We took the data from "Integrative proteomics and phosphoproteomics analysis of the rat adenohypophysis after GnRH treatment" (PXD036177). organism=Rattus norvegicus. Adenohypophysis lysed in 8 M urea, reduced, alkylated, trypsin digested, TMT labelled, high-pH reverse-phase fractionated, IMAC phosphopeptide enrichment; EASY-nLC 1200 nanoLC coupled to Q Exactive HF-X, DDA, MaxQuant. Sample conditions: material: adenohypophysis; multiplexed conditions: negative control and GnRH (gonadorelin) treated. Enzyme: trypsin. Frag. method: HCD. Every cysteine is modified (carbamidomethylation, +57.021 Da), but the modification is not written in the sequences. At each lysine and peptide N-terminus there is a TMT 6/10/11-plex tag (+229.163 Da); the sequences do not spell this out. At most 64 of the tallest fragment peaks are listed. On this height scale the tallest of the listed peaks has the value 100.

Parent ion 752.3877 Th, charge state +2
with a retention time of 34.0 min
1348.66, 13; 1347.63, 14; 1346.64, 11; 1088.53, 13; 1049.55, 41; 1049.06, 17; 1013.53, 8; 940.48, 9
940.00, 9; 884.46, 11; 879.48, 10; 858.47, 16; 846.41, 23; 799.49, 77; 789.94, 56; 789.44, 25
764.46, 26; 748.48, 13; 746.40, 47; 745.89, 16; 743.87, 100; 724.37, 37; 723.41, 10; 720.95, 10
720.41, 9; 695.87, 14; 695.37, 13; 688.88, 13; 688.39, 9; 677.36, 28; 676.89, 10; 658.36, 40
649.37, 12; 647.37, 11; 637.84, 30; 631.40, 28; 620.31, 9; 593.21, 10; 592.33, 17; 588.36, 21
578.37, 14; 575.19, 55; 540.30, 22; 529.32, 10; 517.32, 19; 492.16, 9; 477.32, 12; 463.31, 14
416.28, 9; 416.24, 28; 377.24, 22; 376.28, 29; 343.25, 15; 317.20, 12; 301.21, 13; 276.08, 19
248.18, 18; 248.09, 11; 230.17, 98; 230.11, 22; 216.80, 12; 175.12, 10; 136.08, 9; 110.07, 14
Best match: ADLEPESFRPN (confidence 0.98)
Mods: only the fixed ones; Chemical formula: C63[13C]4H103N16[15N]O22; Calculated monoisotopic mass: 1502.7568 Da; Share of listed intensity explained: 31%; Protein match: Oxidation resistance protein 1 (Oxr1, Q4V8B0); Location: 662-672; Organism: Rattus norvegicus; Residues whose order the peaks leave open: P5-E6, S7-R9, P10-N11
Peak annotations:
1348.66, 13 [?]; 1347.63, 14 [?]; 1346.64, 11 [?]; 1088.53, 13 [y(9)]; 1049.55, 41 [?]; 1049.06, 17 [?]; 1013.53, 8 [?]; 940.48, 9 [?]
940.00, 9 [?]; 884.46, 11 [b(6)]; 879.48, 10 [?]; 858.47, 16 [?]; 846.41, 23 [y(7)]; 799.49, 77 [?]; 789.94, 56 [?]; 789.44, 25 [?]
764.46, 26 [?]; 748.48, 13 [?]; 746.40, 47 [?]; 745.89, 16 [?]; 743.87, 100 [parent-NH3(2+)]; 724.37, 37 [?]; 723.41, 10 [?]; 720.95, 10 [?]
720.41, 9 [?]; 695.87, 14 [?]; 695.37, 13 [?]; 688.88, 13 [?]; 688.39, 9 [?]; 677.36, 28 [b(10)-H2O(2+)]; 676.89, 10 [?]; 658.36, 40 [b(4)]
649.37, 12 [?]; 647.37, 11 [?]; 637.84, 30 [b(9)(2+)]; 631.40, 28 [?]; 620.31, 9 [y(5)]; 593.21, 10 [?]; 592.33, 17 [?]; 588.36, 21 [?]
578.37, 14 [?]; 575.19, 55 [?]; 540.30, 22 [?]; 529.32, 10 [b(3)]; 517.32, 19 [?]; 492.16, 9 [?]; 477.32, 12 [?]; 463.31, 14 [?]
416.28, 9 [?]; 416.24, 28 [b(2)]; 377.24, 22 [?]; 376.28, 29 [?]; 343.25, 15 [?]; 317.20, 12 [?]; 301.21, 13 [b(1)]; 276.08, 19 [?]
248.18, 18 [?]; 248.09, 11 [?]; 230.17, 98 [tag ion]; 230.11, 22 [y(2)]; 216.80, 12 [?]; 175.12, 10 [?]; 136.08, 9 [?]; 110.07, 14 [?]